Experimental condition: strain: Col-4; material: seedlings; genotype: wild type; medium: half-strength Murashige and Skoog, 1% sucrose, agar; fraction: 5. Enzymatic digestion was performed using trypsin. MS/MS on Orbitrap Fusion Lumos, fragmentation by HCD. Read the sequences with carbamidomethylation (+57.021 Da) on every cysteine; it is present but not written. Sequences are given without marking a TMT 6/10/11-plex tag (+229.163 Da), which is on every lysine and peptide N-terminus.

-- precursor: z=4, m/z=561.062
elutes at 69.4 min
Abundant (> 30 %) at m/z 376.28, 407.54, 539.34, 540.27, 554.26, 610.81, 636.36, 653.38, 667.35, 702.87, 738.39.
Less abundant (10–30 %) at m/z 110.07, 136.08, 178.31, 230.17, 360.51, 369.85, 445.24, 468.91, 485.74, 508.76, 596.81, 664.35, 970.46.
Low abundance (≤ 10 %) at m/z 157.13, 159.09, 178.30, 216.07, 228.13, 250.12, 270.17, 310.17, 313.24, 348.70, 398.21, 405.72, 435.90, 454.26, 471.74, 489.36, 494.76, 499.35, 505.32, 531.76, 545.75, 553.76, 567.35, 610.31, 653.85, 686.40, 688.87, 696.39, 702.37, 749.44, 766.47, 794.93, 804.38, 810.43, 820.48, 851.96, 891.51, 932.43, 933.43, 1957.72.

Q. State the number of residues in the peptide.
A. Length: 15 residues.

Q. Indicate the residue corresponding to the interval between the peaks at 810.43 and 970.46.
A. Subtraction gives 160.03, which matches the residue mass of cysteine (C) with carbamidomethylation (160.03).

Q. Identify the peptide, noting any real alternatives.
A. SHLENCHLLAAINYK (confidence 99%)

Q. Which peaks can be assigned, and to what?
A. 554.26 b7²⁺; 610.81 b8²⁺; 376.28 y1; 702.87 b10²⁺; 667.35 b9²⁺; 539.34 y2; 653.38 y3; 636.36 y3-NH3; 738.39 b11²⁺; 407.54 b8³⁺; 136.08 imm. Y; 445.24 b9³⁺; 468.91 b10³⁺; 369.85 b7³⁺; 110.07 imm. H; 230.17 whole tag; 970.46 b6; 485.74 b6²⁺; 749.44 y4-NH3; 454.26 b2; 891.51 y6-NH3; 820.48 y5-NH3; 696.39 b4; 766.47 y4; 228.13 int IN; 348.70 b4²⁺; 567.35 b3; 810.43 b5; 405.72 b5²⁺; 270.17 y2²⁺; 851.96 b13²⁺; 545.75 b7-NH3²⁺; 794.93 b12²⁺

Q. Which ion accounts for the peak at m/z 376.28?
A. The m/z 376.28 peak is y1, meaning the last residue (K), charge 1+.

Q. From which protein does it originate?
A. Large ribosomal subunit protein uL10c (RPL10, Q9FY50), residues 57 to 71; the same sequence is also encoded elsewhere (other genes: 1).